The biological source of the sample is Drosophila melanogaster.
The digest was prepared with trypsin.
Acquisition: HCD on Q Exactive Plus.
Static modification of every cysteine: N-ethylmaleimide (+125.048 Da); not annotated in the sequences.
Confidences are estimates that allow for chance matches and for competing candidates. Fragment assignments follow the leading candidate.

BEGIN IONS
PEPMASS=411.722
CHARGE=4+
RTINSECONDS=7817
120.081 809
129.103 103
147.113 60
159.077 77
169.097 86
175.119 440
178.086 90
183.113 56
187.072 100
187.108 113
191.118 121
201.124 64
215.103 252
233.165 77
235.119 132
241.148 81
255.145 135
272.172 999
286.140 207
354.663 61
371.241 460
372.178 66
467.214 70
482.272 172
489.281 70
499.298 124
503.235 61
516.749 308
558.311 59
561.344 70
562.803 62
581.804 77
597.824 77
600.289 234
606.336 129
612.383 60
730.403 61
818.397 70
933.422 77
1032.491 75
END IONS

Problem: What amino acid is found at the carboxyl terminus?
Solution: Arginine (R)

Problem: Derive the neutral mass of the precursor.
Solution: 1642.859 Da [(m/z − 1.00728) × 4].

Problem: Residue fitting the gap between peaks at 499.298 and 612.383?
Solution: Difference 113.085, in line with leucine or isoleucine (L/I) (residue mass 113.084).

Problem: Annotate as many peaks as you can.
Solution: 175.12 y1, 272.17 y2, 371.24 y3, 499.30 y4, 612.38 y5, 489.28 y8^2, 606.34 y10^2, 215.10 b2, 286.14 b3, 1032.49 b9, 516.75 b9^2, 255.15 y2-NH3, 482.27 y4-NH3, 597.82 y10-NH3^2, 187.11 a2, 159.08 int DA-CO, 187.07 int DA, 235.12 int PH, 372.18 int PHH, 503.24 int HHLD, 600.29 int PHHLD, 120.08 Imm-F

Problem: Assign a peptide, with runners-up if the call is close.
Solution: VDAFPHHLDLQVPR
Certainty: high

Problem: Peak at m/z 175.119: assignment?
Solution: Peak at m/z 175.119, assigned y1: the last residue (R), charge 1+.

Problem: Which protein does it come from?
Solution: Lateral signaling target protein 2 homolog (Dmel\CG3632, Q7YU03), residues 937 to 950.

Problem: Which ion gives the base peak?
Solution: The peak at m/z 272.172 is assigned to y2, which represents the last 2 residues (PR), charge 1+.

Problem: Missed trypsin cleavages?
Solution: No site was missed.